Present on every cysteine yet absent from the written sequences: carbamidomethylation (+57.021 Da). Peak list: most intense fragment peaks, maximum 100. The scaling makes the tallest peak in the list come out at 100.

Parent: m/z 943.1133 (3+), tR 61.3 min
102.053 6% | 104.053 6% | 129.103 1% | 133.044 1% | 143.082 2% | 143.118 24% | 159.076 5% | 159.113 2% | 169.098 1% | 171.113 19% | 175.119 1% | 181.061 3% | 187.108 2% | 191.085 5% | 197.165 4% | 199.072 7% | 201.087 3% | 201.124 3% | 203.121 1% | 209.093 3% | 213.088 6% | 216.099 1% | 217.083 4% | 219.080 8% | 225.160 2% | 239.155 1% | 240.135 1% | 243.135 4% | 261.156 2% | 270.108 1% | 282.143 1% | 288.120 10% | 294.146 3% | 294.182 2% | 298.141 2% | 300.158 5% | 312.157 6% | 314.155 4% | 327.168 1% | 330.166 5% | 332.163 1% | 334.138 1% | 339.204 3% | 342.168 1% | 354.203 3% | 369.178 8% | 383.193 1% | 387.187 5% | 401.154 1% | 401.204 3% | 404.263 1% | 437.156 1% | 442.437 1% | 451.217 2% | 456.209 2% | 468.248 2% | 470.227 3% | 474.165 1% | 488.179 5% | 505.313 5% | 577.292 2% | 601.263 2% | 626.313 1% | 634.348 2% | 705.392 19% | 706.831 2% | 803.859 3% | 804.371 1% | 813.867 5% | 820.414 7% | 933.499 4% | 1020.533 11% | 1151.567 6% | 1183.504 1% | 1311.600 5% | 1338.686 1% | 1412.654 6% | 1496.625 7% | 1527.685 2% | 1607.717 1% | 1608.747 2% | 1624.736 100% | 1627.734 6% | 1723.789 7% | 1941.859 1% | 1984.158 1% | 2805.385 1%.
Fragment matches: imm(M) at 104.053 | y1-H2O at 129.103 | imm(C(cam)) at 133.044 | a2 at 143.118 | int. SA at 159.076 | int. SV-CO at 159.113 | int. SV-H2O at 169.098 | b2 at 171.113 | int. SV at 187.108 | int. SM-CO at 191.085 | int. ES-H2O at 199.072 | int. AE at 201.087 | int. IS at 201.124 | int. PD at 213.088 | int. ES at 217.083 | int. SM at 219.080 | int. LE at 243.135 | int. SAE-H2O at 270.108 | b3-H2O at 282.143 | int. SAE at 288.120 | b3 at 300.158 | int. VPD at 312.157 | int. ISM-H2O at 314.155 | int. LES at 330.166 | int. ISM at 332.163 | b4-H2O at 369.178 | b4 at 387.187 | int. SAEI at 401.204 | y3 at 404.263 | b5-H2O at 468.248 | int. PDTC at 474.165 | y4 at 505.313 | b7-H2O at 626.313 | y5 at 634.348 | y6 at 705.392 | y12++ at 706.831 | y14-H2O++ at 803.859 | y14-NH3++ at 804.371 | y7 at 820.414 | y8 at 933.499 | y9 at 1020.533 | y10 at 1151.567 | y11 at 1311.600 | y12 at 1412.654 | y13 at 1527.685 | y14-NH3 at 1607.717 | y14 at 1624.736 | y15 at 1723.789 | y17 at 1941.859
Sequences that fit: {"GLESVSAEISMVPDTCMSLDAETTRK": "near certain, 99%"}
PTMs: only the fixed ones; Chemical formula: C115H195N31O45S3; Precursor mass error: +3.4 ppm; Matched intensity: 79%; Protein: Probable transcriptional regulatory protein FUT82_16160 (yebC, A0A0B7GXH5); Precursor neutral mass: 2826.318 Da

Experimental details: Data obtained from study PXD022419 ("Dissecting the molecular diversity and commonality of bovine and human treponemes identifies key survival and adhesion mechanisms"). Sample conditions: material: cell pellet. Protease: trypsin. The experiment used Q Exactive as its mass spectrometer.